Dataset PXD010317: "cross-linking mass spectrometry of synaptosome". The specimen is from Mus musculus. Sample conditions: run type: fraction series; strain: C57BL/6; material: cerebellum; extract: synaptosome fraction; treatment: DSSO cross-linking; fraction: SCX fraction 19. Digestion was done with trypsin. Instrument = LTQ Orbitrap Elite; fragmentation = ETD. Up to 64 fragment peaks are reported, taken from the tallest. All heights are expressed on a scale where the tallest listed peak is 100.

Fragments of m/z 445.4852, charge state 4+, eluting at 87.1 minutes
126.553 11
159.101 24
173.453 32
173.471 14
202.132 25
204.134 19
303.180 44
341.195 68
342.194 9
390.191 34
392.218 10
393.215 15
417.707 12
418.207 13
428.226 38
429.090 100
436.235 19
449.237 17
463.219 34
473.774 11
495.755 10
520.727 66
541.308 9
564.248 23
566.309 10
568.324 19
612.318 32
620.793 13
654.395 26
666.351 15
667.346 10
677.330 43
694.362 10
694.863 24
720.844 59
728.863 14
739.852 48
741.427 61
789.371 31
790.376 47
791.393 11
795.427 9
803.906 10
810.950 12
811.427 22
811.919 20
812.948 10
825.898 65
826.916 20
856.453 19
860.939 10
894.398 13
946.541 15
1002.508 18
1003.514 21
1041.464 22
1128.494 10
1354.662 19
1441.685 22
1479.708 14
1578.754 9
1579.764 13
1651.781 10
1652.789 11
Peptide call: SSSLGDLLRESPQHPR
Match probability: 0.90
Not ruled out: n/a
Formula: C74H123N25O26; Monoisotopic mass: 1777.9071 Da; Precursor error: +2.6 ppm; Intensity explained: 13%; Cleavages seen: 6 of 15; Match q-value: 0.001; Source protein: Pleckstrin homology domain-containing family O member 2 (Plekho2, Q8K124); Position in protein: 393-408; Taxon: Mus musculus; Observed mass: 1777.912 Da
Peak annotations: 159.10 (z(1)), 392.22 (c(4)), 393.22 (z(3)), 417.71 (z(7) 2+), 418.21 (z(7) 2+ iso1), 449.24 (c(5)), 473.77 (c(9) 2+), 495.76 (z(8) 2+), 666.35 (z(11) 2+), 694.36 (c(13) 2+), 694.86 (z(12) 2+), 811.43 (c(15) 2+), 946.54 (c(9))